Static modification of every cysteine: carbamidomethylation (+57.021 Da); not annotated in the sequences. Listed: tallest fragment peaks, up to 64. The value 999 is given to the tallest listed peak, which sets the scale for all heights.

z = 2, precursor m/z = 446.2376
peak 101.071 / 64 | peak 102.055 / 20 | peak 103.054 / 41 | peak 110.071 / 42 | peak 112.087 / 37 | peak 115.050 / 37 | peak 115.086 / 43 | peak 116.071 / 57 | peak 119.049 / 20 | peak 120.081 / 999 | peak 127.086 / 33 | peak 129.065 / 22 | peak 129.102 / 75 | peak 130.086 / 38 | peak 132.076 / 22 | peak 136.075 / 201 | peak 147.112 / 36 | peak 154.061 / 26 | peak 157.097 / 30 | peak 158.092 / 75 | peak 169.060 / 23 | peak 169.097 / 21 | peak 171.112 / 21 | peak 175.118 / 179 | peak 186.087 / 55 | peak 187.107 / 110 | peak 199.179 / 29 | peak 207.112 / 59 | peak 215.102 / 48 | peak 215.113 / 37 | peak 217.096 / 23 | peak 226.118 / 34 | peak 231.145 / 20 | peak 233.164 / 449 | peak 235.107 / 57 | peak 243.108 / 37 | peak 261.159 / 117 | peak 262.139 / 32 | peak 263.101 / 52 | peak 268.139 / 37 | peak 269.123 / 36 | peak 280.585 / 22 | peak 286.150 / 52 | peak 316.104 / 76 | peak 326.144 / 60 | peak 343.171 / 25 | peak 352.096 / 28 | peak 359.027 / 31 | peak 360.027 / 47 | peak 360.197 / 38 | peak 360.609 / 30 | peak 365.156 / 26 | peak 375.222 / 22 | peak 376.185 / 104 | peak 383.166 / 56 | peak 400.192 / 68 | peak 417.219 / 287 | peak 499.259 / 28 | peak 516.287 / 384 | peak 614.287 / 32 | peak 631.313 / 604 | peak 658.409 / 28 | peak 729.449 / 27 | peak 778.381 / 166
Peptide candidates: {"LFDVGGQR": "99%"}
Chemical formula: C39H62N12O12
Calculated monoisotopic mass: 890.4610 Da
Mass error: -0.4 ppm
Explained intensity: 75%
Neutral mass: 890.461 Da
Fragment assignments: imm(Q) = 101.071, imm(R-NH3) = 112.087, internal GG = 115.050, imm(F) = 120.081, internal VG-CO = 129.102, internal VG = 157.097, y(1)-NH3 = 158.092, y(1) = 175.118, internal GQ = 186.087, internal DV-CO = 187.107, internal DV = 215.102, a(2) = 233.164, internal FD-CO = 235.107, internal GGQ = 243.108, b(2) = 261.159, internal FD = 263.101, y(2)-NH3 = 286.150, y(3)-NH3 = 343.171, y(3) = 360.197, b(3) = 376.185, y(4)-NH3 = 400.192, y(4) = 417.219, y(5)-NH3 = 499.259, y(5) = 516.287, y(6)-NH3 = 614.287, y(6) = 631.313, y(7) = 778.381

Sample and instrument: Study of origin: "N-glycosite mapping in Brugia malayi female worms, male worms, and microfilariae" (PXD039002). The origin of the sample is Brugia malayi. Conditions of this sample: material: microfilariae; time: microfilariae; treatment: PNGase F deglycosylation in 18O water; extract: total tryptic peptides (no enrichment). Cleavage enzyme: trypsin. Instrument = Q Exactive; fragmentation = HCD.